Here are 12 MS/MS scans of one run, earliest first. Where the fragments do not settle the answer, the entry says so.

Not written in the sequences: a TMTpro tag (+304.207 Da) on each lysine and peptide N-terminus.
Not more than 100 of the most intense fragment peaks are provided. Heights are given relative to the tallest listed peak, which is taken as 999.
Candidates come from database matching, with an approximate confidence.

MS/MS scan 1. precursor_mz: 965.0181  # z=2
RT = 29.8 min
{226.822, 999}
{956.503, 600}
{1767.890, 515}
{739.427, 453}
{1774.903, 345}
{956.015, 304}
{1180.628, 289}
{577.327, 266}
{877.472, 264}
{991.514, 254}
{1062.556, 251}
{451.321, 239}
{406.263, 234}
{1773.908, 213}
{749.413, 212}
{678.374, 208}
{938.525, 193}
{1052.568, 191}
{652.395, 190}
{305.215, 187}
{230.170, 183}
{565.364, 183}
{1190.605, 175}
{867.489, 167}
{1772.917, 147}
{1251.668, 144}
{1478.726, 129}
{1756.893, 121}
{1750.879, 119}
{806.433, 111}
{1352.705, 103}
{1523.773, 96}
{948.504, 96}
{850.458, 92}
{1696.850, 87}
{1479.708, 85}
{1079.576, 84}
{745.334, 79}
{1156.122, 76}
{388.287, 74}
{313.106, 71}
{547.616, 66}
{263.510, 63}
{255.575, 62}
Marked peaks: 956.503 (p-NH3 2+) | 739.427 (y4) | 956.015 (p-H2O 2+) | 1180.628 (y9) | 577.327 (b3) | 877.472 (b7) | 991.514 (b8) | 1062.556 (b9) | 451.321 (y1) | 406.263 (b1) | 749.413 (b5) | 678.374 (b4) | 938.525 (y6) | 1052.568 (y7) | 652.395 (y3) | 305.215 (intact tag) | 565.364 (y2) | 1190.605 (b10) | 867.489 (y5) | 1251.668 (y10) | 1478.726 (b13) | 806.433 (b6) | 1352.705 (y11) | 1523.773 (y13) | 850.458 (y5-NH3)
Interpretation: TGNTAGANAQSSNK
Probability: 0.99
Theoretical neutral mass: 1928.0209 Da
Error: +0.4 ppm
Matched intensity: 61%
Bonds covered: 12 of 13
Protein match: Hypothetical abductin-like protein (Bd0834, Q6MPL5)
Protein positions: 482-495
Order not shown by the fragments: G2-N3

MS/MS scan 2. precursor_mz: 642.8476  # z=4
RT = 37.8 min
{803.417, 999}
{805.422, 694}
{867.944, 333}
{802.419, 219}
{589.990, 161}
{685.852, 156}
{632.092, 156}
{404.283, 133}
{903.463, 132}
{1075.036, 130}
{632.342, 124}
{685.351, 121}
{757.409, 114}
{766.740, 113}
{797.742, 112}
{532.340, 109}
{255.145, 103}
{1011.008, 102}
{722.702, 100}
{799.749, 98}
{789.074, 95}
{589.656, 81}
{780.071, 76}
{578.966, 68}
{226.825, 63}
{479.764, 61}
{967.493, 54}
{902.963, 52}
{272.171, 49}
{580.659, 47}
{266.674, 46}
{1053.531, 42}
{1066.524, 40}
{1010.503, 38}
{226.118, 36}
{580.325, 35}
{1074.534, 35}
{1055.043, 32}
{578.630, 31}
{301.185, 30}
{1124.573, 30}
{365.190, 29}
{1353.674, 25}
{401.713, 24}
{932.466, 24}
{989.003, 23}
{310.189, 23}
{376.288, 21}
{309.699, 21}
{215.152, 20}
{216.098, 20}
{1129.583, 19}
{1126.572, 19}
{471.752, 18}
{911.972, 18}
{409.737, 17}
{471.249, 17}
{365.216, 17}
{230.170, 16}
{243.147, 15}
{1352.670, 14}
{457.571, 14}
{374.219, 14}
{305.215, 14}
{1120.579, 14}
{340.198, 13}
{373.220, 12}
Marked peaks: 802.419 (y8) | 589.990 (b13 3+ isotope) | 685.852 (y13 2+ isotope) | 404.283 (b1) | 685.351 (y13 2+) | 532.340 (b2) | 255.145 (y2-NH3) | 589.656 (b13 3+) | 479.764 (y9 2+) | 902.963 (y17-NH3 2+) | 272.171 (y2) | 1010.503 (y19-NH3 2+) | 1074.534 (y20-NH3 2+) | 401.713 (y8 2+) | 376.288 (a1) | 1126.572 (y11-H2O) | 471.752 (y9-NH3 2+ isotope) | 471.249 (y9-NH3 2+) | 1352.670 (y13-NH3) | 305.215 (intact tag) | 373.220 (y3)
Interpretation: VQSQAPQRPQGERPAGGFTPR
Probability: 0.90
Theoretical neutral mass: 2567.3642 Da
Error: -1.1 ppm
Matched intensity: 25%
Bonds covered: 7 of 20
Protein match: Translation initiation factor IF-2 (infB, Q6MMS6)
Protein positions: 238-258
Order not shown by the fragments: S3-R8, P9-E12, P14-F18, P20-R21

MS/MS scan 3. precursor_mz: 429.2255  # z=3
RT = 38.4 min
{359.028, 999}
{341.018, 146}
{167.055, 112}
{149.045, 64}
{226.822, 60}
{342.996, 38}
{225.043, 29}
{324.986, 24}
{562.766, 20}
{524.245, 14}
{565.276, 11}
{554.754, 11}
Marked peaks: 524.245 (y4)
Interpretation: WRDEGYR
Probability: 0.60

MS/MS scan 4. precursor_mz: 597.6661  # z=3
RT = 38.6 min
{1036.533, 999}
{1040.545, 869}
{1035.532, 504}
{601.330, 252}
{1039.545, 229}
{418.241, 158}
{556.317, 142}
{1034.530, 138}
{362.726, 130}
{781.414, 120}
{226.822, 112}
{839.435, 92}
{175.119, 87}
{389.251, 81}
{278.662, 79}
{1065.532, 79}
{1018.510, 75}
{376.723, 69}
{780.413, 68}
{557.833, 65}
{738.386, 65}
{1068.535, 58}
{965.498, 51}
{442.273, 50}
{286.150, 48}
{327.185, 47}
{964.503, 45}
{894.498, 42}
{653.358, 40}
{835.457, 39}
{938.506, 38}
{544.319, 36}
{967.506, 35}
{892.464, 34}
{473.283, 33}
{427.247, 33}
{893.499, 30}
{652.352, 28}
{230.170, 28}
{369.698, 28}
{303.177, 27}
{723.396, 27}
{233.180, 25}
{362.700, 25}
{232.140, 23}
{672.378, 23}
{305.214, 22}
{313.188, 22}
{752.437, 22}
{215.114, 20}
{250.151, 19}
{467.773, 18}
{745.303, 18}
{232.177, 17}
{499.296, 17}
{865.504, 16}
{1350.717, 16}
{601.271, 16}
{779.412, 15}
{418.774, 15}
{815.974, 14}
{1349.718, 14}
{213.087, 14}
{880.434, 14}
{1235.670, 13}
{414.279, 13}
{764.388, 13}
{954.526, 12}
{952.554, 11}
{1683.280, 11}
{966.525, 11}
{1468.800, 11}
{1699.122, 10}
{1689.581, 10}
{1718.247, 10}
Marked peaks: 601.330 (y5) | 1039.545 (y9) | 418.241 (b6-H2O 2+) | 556.317 (b3) | 839.435 (y7) | 175.119 (y1) | 389.251 (y3) | 278.662 (b3 2+) | 376.723 (b5 2+) | 738.386 (y6) | 442.273 (b1) | 327.185 (b4 2+) | 938.506 (y8) | 427.247 (b6 2+) | 369.698 (y6 2+) | 305.214 (intact tag) | 752.437 (b5) | 250.151 (b2 2+) | 467.773 (b7-H2O 2+) | 499.296 (b2) | 1350.717 (y13 isotope) | 1349.718 (y13) | 1235.670 (y11) | 414.279 (a1) | 952.554 (b7)
Interpretation: HGGPVTVTHPDITR
Probability: 0.99
Theoretical neutral mass: 1789.9760 Da
Error: +0.3 ppm
Matched intensity: 28%
Bonds covered: 11 of 13
Protein match: Nucleotide sugar epimerase/dehydratase (wbpM, Q6MMD5)
Protein positions: 476-489
Order not shown by the fragments: P10-D11, I12-T13

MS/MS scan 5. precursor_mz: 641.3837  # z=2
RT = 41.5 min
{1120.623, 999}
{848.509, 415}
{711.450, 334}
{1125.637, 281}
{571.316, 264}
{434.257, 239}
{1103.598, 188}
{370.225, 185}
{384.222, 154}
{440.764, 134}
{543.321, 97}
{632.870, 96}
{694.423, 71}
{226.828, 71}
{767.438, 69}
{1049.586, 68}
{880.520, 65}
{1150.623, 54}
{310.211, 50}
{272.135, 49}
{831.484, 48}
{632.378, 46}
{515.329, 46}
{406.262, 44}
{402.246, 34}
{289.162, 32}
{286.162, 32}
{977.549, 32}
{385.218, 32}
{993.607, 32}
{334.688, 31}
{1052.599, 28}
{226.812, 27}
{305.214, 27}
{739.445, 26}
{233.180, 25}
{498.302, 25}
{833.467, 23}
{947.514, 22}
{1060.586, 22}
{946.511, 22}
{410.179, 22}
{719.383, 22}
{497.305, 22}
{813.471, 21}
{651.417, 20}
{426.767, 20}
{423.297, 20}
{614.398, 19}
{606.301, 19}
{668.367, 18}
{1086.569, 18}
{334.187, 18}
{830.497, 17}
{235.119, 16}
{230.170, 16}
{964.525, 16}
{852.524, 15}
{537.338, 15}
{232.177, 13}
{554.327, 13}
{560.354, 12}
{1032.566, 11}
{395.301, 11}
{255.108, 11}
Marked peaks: 848.509 (y7) | 711.450 (y6) | 571.316 (b2) | 434.257 (b1) | 384.222 (b4 2+) | 440.764 (b5 2+) | 543.321 (a2) | 632.870 (p-NH3 2+) | 694.423 (y6-NH3) | 767.438 (b4) | 880.520 (b5) | 310.211 (internal PVL) | 272.135 (y2-NH3) | 831.484 (y7-NH3) | 632.378 (p-H2O 2+) | 515.329 (y4) | 406.262 (a1) | 402.246 (y3) | 289.162 (y2) | 385.218 (y3-NH3) | 993.607 (b6) | 305.214 (intact tag) | 739.445 (a4) | 498.302 (y4-NH3) | 497.305 (b6 2+) | 423.297 (internal PVLL) | 614.398 (y5) | 668.367 (b3) | 334.187 (internal HPV) | 235.119 (internal HP) | 852.524 (a5) | 537.338 (internal PVLLN) | 554.327 (b7 2+)
Interpretation: EHPVLLNR
Probability: 0.99
Theoretical neutral mass: 1280.7526 Da
Error: +0.2 ppm
Matched intensity: 52%
Bonds covered: 7 of 7
Protein match: DNA-directed RNA polymerase subunit beta' (rpoC, Q6MJ10)
Protein positions: 418-425
Order not shown by the fragments: none

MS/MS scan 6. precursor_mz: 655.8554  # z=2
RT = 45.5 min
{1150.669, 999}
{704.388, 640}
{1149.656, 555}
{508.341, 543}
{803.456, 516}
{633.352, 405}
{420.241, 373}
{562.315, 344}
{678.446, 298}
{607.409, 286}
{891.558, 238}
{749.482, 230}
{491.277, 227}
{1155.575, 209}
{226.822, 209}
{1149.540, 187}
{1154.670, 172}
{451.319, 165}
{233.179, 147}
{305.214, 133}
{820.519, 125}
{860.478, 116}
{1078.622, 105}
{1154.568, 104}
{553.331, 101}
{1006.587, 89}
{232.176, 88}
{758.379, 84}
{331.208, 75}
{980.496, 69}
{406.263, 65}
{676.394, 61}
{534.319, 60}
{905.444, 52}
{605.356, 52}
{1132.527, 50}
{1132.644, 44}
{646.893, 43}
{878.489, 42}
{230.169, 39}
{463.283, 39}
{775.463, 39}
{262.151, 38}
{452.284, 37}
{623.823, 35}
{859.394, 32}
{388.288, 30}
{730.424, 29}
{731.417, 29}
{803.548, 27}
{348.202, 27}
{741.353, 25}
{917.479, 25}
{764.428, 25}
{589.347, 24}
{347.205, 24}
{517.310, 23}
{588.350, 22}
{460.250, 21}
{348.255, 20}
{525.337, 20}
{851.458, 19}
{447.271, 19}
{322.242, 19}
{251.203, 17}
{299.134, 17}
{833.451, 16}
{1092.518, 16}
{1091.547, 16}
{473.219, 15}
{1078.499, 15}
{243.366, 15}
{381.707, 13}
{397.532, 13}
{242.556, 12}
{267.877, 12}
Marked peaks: 305.214 (intact tag) | 553.331 (b2) | 758.379 (y7) | 331.208 (y3) | 980.496 (b6) | 406.263 (b1) | 905.444 (y8) | 741.353 (y7-NH3) | 764.428 (b4) | 460.250 (y4) | 525.337 (a2) | 851.458 (b5) | 833.451 (b5-H2O)
Interpretation: TFPNSEVGR
Probability: 0.90
Theoretical neutral mass: 1309.6951 Da
Error: +0.9 ppm
Matched intensity: 8%
Bonds covered: 5 of 8
Protein match: PhnB-like domain-containing protein (Bd1884, Q6MLW9)
Protein positions: 25-33
Order not shown by the fragments: P3-N4, V7-R9
Probably co-isolated: DAAAAVGK (2+), giving 451.319 (y1) | 491.277 (b2) | 508.341 (y2) | 562.315 (b3) | 607.409 (y3) | 633.352 (b4) | 678.446 (y4) | 704.388 (b5) | 749.482 (y5) | 803.456 (b6) | 820.519 (y6) | 860.478 (b7) | 891.558 (y7)

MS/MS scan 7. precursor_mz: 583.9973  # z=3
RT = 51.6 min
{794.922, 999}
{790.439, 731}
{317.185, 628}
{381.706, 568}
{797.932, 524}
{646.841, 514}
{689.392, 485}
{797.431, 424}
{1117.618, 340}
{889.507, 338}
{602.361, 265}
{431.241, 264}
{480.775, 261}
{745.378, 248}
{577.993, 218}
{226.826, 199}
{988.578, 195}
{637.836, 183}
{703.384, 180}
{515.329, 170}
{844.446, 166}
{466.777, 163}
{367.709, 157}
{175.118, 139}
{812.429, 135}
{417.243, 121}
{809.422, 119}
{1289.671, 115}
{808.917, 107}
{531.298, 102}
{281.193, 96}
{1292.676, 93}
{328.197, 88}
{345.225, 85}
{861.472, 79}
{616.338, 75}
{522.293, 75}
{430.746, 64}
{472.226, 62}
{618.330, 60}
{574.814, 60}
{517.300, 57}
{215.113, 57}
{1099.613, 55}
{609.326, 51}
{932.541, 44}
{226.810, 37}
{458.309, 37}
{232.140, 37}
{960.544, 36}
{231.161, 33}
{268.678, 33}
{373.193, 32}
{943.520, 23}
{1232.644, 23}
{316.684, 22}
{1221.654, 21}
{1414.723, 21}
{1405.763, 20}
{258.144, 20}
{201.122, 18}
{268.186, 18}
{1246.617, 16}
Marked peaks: 790.439 (y8) | 317.185 (b3 2+) | 381.706 (b4 2+) | 646.841 (b10 2+) | 689.392 (y7) | 1117.618 (y11) | 889.507 (y9) | 602.361 (y6) | 431.241 (b5 2+) | 480.775 (b6 2+) | 745.378 (b4-NH3) | 577.993 (p-H2O 3+) | 988.578 (y10) | 637.836 (b10-H2O 2+) | 703.384 (b11 2+) | 515.329 (y5) | 844.446 (b5-NH3) | 175.118 (y1) | 1289.671 (y13) | 531.298 (b7 2+) | 1292.676 (b10) | 328.197 (y3-NH3) | 345.225 (y3) | 861.472 (b5) | 616.338 (b3-NH3) | 522.293 (b7-H2O 2+) | 618.330 (b9 2+) | 574.814 (b8 2+) | 215.113 (y2-NH3) | 1099.613 (y11-H2O) | 609.326 (b9-H2O 2+) | 932.541 (a6) | 458.309 (y4) | 232.140 (y2) | 960.544 (b6) | 231.161 (b1 2+) | 373.193 (b4-NH3 2+) | 943.520 (b6-NH3) | 1232.644 (y12) | 1405.763 (b11) | 258.144 (internal SGI) | 201.122 (internal VT)
Interpretation: RGDEVVTSSGILGR
Probability: 0.99
Theoretical neutral mass: 1748.9706 Da
Error: -0.3 ppm
Matched intensity: 68%
Bonds covered: 13 of 13
Protein match: Sec translocon accessory complex subunit YajC (yajC, Q6MKZ1)
Protein positions: 65-78
Order not shown by the fragments: none

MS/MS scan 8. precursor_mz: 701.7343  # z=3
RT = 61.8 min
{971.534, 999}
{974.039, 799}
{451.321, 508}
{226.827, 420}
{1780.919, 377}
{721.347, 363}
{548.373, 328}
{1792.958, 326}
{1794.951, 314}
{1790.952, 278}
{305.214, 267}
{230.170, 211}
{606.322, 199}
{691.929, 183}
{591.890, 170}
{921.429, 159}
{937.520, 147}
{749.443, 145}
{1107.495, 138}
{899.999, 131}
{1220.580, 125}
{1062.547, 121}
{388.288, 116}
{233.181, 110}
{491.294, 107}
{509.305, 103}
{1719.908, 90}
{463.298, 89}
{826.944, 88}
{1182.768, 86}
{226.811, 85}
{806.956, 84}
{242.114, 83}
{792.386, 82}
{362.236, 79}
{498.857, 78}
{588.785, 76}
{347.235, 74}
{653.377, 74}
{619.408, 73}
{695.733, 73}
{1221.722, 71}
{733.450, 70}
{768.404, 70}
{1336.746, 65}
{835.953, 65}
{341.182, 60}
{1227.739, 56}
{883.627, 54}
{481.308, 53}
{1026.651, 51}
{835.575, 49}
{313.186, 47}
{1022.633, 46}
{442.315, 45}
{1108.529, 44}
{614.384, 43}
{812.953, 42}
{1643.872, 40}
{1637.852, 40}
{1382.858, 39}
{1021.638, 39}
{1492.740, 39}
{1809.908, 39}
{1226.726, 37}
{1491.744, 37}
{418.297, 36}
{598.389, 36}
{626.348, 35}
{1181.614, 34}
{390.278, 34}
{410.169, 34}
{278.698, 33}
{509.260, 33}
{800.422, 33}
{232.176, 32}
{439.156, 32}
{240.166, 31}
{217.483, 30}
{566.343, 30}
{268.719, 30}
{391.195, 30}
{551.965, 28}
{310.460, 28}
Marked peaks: 451.321 (y1) | 721.347 (b3) | 305.214 (intact tag) | 606.322 (b2) | 691.929 (y7 2+) | 591.890 (y5 2+) | 921.429 (b5) | 749.443 (y8 2+) | 1107.495 (b7) | 1220.580 (b8) | 491.294 (b1) | 463.298 (a1) | 826.944 (b9 2+) | 1182.768 (y5) | 806.956 (y9 2+) | 792.386 (b4) | 498.857 (y3 2+) | 695.733 (p-H2O 3+) | 883.627 (y2) | 442.315 (y2 2+) | 1382.858 (y7)
Interpretation: WDDAEGELKK
Probability: 0.99
Theoretical neutral mass: 2102.1830 Da
Error: -0.9 ppm
Matched intensity: 30%
Bonds covered: 8 of 9
Protein match: Soluble lytic murein transglycosylase (Bd2711, Q6MJQ8)
Protein positions: 77-86
Order not shown by the fragments: G6-E7

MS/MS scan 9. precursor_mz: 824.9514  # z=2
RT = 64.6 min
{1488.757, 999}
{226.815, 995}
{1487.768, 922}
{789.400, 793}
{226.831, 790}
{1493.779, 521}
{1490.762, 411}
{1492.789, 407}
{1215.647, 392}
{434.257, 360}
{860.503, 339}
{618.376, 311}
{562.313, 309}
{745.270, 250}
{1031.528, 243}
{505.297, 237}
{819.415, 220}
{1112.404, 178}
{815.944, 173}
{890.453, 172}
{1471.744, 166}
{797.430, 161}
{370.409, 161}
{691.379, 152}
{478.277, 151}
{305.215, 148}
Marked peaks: 789.400 (y7) | 1215.647 (y11) | 434.257 (b1) | 860.503 (b5) | 618.376 (b3) | 1031.528 (y9) | 505.297 (b2) | 815.944 (p-H2O 2+) | 305.215 (intact tag)
Interpretation: EALLEPQNAGFR
Probability: 0.90
Theoretical neutral mass: 1647.8905 Da
Error: -1.4 ppm
Matched intensity: 30%
Bonds covered: 4 of 11
Protein match: VWFA domain-containing protein (Bd1483, Q6MMY6)
Protein positions: 163-174
Order not shown by the fragments: L4-E5, P6-R12

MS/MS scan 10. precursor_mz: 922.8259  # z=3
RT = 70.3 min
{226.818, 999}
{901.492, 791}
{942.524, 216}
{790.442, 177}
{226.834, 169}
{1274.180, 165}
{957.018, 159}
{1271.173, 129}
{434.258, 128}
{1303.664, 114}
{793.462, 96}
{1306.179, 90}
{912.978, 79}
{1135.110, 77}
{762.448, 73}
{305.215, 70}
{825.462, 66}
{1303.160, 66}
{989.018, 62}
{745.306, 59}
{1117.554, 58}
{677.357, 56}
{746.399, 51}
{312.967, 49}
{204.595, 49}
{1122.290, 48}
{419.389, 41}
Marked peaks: 901.492 (p-CH4SO 3+) | 942.524 (y8) | 790.442 (b4) | 957.018 (y14-CH4SO 2+) | 434.258 (b1) | 793.462 (y11-CH4SO 2+) | 912.978 (b10 2+) | 762.448 (a4) | 305.215 (intact tag) | 825.462 (y11 2+) | 989.018 (y14 2+) | 1117.554 (b7) | 677.357 (b3) | 746.399 (y6)
Interpretation: EWGLPDDM(ox)KQPVVIETER
Probability: 0.90
Theoretical neutral mass: 2765.4555 Da
Error: +0.1 ppm
Matched intensity: 50%
Bonds covered: 6 of 17
Protein match: Probable periplasmic serine endoprotease DegP-like (algY, Q6MJH7)
Protein positions: 403-420
Order not shown by the fragments: W2-G3, P5-D7, M8-Q10, P11-V12, V13-R18

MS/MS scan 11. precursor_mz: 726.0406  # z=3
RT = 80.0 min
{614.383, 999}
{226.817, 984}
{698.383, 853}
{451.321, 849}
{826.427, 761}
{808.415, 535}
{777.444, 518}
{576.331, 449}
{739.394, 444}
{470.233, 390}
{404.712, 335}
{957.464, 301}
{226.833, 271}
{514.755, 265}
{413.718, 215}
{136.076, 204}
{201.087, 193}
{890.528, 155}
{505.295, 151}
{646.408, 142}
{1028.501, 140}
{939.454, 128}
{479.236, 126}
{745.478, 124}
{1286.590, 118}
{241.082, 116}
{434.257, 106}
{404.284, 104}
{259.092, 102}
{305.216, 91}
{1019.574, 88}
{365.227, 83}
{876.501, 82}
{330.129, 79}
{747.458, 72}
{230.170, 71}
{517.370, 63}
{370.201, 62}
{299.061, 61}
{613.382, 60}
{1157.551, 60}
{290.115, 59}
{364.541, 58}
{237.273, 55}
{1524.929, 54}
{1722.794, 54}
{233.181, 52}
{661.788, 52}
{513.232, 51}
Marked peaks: 614.383 (y2) | 451.321 (y1) | 826.427 (b5) | 808.415 (b5-H2O) | 777.444 (y3) | 576.331 (b3) | 739.394 (b4) | 957.464 (b6) | 136.076 (Y immonium) | 201.087 (internal AE) | 890.528 (y4) | 505.295 (b2) | 1028.501 (b7) | 939.454 (b6-H2O) | 1286.590 (b9) | 241.082 (internal EE-H2O) | 434.257 (b1) | 259.092 (internal EE) | 305.216 (intact tag) | 1019.574 (y5) | 330.129 (internal AEE) | 1157.551 (b8) | 290.115 (internal SMA)
Interpretation: EAAYSMAEELYYK
Probability: 0.99
Theoretical neutral mass: 2175.1055 Da
Error: -2.5 ppm
Matched intensity: 58%
Bonds covered: 12 of 12
Protein match: Uncharacterized protein (Bd0334, Q6MQW8)
Protein positions: 175-187
Order not shown by the fragments: none

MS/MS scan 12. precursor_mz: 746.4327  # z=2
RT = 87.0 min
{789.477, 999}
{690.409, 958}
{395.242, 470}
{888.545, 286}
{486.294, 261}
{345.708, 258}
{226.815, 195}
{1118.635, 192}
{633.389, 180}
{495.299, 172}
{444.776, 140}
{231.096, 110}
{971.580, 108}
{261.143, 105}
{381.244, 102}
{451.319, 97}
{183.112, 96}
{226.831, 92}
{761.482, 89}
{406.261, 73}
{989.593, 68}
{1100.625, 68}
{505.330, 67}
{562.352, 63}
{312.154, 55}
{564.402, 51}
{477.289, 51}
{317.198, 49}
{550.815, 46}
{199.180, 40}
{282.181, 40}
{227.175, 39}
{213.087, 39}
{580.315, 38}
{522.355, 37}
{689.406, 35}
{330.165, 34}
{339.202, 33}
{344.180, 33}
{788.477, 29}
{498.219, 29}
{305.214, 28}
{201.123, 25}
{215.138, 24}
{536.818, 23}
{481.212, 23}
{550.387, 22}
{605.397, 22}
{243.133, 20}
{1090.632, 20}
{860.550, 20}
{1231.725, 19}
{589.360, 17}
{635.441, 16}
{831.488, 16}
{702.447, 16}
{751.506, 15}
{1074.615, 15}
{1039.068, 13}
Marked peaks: 789.477 (b6) | 690.409 (b5) | 888.545 (b7) | 1118.635 (b9) | 633.389 (b4) | 231.096 (internal TE) | 971.580 (b8-H2O) | 261.143 (y2) | 183.112 (internal VT-H2O) | 761.482 (a6) | 406.261 (b1) | 989.593 (b8) | 1100.625 (b9-H2O) | 505.330 (b2) | 562.352 (b3) | 312.154 (internal VTE-H2O) | 199.180 (internal IL-CO) | 227.175 (internal IL) | 213.087 (internal TE-H2O) | 330.165 (internal VTE) | 344.180 (internal TEI) | 305.214 (intact tag) | 201.123 (internal VT) | 605.397 (a4) | 243.133 (y2-H2O) | 860.550 (a7) | 1231.725 (b10)
Interpretation: TVGAGVVTEILE
Probability: 0.99
Theoretical neutral mass: 1490.8517 Da
Error: -0.5 ppm
Matched intensity: 61%
Bonds covered: 10 of 11
Protein match: Elongation factor Tu (tuf, Q6MJ00)
Protein positions: 385-396
Order not shown by the fragments: L11-E12

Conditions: Sample from Bdellovibrio bacteriovorus HD100. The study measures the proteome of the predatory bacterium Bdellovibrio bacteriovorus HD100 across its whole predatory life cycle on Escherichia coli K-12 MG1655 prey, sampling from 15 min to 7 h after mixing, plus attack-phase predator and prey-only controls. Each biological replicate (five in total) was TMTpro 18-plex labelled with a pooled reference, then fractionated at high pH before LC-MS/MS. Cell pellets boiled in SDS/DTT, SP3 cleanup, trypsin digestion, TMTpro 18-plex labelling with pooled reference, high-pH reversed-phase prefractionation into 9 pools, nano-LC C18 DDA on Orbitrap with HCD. The sample: strain: HD100 and K-12 MG1655; material: cell pellet; genotype: wild type; medium: Ca/HEPES buffer. The digestion used trypsin. What were the spectra measured on? Orbitrap Fusion Lumos.